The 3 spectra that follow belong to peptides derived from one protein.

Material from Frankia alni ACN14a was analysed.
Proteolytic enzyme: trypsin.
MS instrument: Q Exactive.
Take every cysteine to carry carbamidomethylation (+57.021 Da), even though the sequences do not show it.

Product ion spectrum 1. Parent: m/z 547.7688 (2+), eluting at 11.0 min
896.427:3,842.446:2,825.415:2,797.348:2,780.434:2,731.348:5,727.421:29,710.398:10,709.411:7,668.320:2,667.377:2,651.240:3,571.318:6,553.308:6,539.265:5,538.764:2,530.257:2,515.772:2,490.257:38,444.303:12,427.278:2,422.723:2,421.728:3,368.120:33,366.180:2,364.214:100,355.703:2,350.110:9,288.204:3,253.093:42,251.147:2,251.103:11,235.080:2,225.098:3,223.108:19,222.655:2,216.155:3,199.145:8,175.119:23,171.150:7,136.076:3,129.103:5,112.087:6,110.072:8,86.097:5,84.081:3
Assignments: [(175.12, "y1+"), (444.30, "y3+"), (727.42, "y6+"), (364.21, "y6++"), (842.45, "y7+"), (421.73, "y7++"), (490.26, "y8++"), (253.09, "b2+"), (368.12, "b3+"), (651.24, "b6+"), (427.28, "y3-NH3+"), (709.41, "y6-H2O+"), (710.40, "y6-NH3+"), (355.70, "y6-NH3++"), (825.42, "y7-NH3+"), (235.08, "b2-H2O+"), (350.11, "b3-H2O+"), (225.10, "a2+"), (538.76, "precursor-H2O++"), (553.31, "internal-PADIR"), (86.10, "immonium L/I"), (110.07, "immonium H"), (112.09, "immonium R-NH3")]
Rank 1: DHDPADIRR - 98%

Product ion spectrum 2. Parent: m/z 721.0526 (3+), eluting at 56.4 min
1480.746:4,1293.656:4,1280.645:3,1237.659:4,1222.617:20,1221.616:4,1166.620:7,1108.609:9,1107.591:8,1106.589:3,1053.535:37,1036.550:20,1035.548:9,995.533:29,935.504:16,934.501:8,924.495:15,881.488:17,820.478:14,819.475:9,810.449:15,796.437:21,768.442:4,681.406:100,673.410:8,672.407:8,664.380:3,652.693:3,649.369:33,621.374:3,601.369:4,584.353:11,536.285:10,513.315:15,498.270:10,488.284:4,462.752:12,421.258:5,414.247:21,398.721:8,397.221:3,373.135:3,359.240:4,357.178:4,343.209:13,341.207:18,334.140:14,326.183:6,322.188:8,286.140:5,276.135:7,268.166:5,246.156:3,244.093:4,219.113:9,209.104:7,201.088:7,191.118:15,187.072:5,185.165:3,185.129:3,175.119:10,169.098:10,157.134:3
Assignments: [(175.12, "y1+"), (246.16, "y2+"), (343.21, "y3+"), (414.25, "y4+"), (513.32, "y5+"), (584.35, "y6+"), (681.41, "y7+"), (341.21, "y7++"), (810.45, "y8+"), (881.49, "y9+"), (1053.54, "y11+"), (1166.62, "y12+"), (1237.66, "y13+"), (209.10, "b2+"), (322.19, "b3+"), (421.26, "b4+"), (536.29, "b5+"), (649.37, "b6+"), (796.44, "b7+"), (398.72, "b7++"), (924.50, "b8+"), (462.75, "b8++"), (995.53, "b9+"), (498.27, "b9++"), (1108.61, "b10+"), (1480.75, "b14+"), (326.18, "y3-NH3+"), (397.22, "y4-NH3+"), (664.38, "y7-NH3+"), (1036.55, "y20-H2O++"), (621.37, "a6+"), (768.44, "a7+"), (157.13, "internal-AL-CO"), (169.10, "internal-PA"), (185.13, "internal-AL"), (187.07, "internal-DA"), (201.09, "internal-AE"), (244.09, "internal-GDA"), (268.17, "internal-PAV"), (276.14, "internal-FQ"), (286.14, "internal-LGD"), (357.18, "internal-ALGD"), (373.14, "internal-GDAE")]
Rank 1: AHLVDLFQALGDAEPAVAPAR - 99%

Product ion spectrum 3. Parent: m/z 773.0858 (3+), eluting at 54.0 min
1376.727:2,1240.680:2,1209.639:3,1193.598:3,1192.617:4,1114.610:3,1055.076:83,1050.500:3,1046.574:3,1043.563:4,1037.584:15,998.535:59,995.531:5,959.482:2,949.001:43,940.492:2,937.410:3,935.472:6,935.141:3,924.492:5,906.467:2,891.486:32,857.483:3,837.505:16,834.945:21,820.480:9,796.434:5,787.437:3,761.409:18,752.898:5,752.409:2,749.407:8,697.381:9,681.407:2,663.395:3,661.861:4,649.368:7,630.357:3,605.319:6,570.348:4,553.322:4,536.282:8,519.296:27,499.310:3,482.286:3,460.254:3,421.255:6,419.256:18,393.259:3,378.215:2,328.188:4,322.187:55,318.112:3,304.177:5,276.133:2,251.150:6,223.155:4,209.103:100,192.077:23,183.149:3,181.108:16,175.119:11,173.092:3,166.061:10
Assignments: [(175.12, "y1+"), (499.31, "y4+"), (570.35, "y5+"), (837.51, "y8+"), (419.26, "y8++"), (1037.58, "y10+"), (519.30, "y10++"), (1209.64, "y12+"), (605.32, "y12++"), (661.86, "y13++"), (697.38, "y14++"), (761.41, "y15++"), (834.95, "y16++"), (891.49, "y17++"), (949.00, "y18++"), (998.54, "y19++"), (1055.08, "y20++"), (749.41, "y21+++"), (209.10, "b2+"), (322.19, "b3+"), (421.26, "b4+"), (536.28, "b5+"), (649.37, "b6+"), (796.43, "b7+"), (924.49, "b8+"), (995.53, "b9+"), (482.29, "y4-NH3+"), (553.32, "y5-NH3+"), (820.48, "y8-NH3+"), (1192.62, "y12-NH3+"), (1376.73, "y14-NH3+"), (752.41, "y15-H2O++"), (752.90, "y15-NH3++"), (940.49, "y18-NH3++"), (1114.61, "y21-H2O++"), (304.18, "b3-H2O+"), (181.11, "a2+"), (393.26, "a4+"), (223.16, "internal-HL-CO"), (251.15, "internal-HL"), (276.13, "internal-FQ"), (328.19, "internal-LVD"), (460.25, "internal-LFQA")]
Rank 1: AHLVDLFQALGDAEPAVAPARR - 99%

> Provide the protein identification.
Thioredoxin (FRAAL5903, Q0RDE1).

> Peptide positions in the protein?
DHDPADIRR (193-201), AHLVDLFQALGDAEPAVAPAR (250-270), AHLVDLFQALGDAEPAVAPARR (250-271).

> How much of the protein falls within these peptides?
Sequence coverage: 31/278 residues, 11%.